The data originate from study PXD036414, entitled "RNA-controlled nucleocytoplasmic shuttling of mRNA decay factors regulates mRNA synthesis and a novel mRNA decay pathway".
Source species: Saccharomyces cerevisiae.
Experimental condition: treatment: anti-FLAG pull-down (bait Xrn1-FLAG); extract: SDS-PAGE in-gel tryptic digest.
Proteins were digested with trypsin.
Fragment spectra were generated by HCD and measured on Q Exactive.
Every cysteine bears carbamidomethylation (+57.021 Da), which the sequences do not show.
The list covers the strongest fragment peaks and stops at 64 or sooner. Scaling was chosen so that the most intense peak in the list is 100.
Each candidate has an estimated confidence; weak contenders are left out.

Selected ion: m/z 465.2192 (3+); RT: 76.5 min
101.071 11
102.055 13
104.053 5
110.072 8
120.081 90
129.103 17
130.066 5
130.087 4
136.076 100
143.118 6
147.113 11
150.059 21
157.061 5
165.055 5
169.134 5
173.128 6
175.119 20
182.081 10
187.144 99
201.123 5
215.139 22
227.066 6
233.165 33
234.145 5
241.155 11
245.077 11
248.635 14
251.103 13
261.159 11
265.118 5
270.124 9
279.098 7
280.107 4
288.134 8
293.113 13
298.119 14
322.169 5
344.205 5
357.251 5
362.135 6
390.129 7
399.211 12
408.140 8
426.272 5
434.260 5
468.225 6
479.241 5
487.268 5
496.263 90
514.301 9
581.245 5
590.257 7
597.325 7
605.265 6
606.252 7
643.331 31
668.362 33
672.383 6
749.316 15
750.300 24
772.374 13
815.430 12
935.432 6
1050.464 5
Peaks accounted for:
- 102.055: E immonium
- 110.072: H immonium
- 120.081: F immonium
- 136.076: Y immonium
- 175.119: y1
- 187.144: a2
- 215.139: b2
- 227.066: internal-ED-H2O
- 245.077: internal-ED
- 248.635: y4++
- 251.103: internal-DY-CO
- 265.118: internal-YE-CO
- 279.098: internal-DY
- 293.113: internal-YE
- 322.169: y5++
- 390.129: internal-EDY-H2O
- 399.211: y3
- 408.140: internal-EDY
- 468.225: y7++
- 479.241: y4-NH3
- 496.263: y4
- 590.257: y9++
- 643.331: y5
- 772.374: y6
- 935.432: y7
- 1050.464: y8
Peptide: TLEDYEFPSHR, confident, 99%
Elemental formula: C62H88N16O21; Cleavages seen: 8 of 10; From protein: Nicotinamide/nicotinic acid mononucleotide adenylyltransferase 1 (NMA1, Q06178); Organism: Saccharomyces cerevisiae; Observed mass: 1392.636 Da; Order not fixed by the main ion series: T1-L2, S9-H10
Probably mixed in: LFAYTVSK, 2+, precursor 464.76. Ions: y1 147.113, y2 234.145, b2 261.159, y4 434.260, y5 597.325, y6 668.362, y7 815.430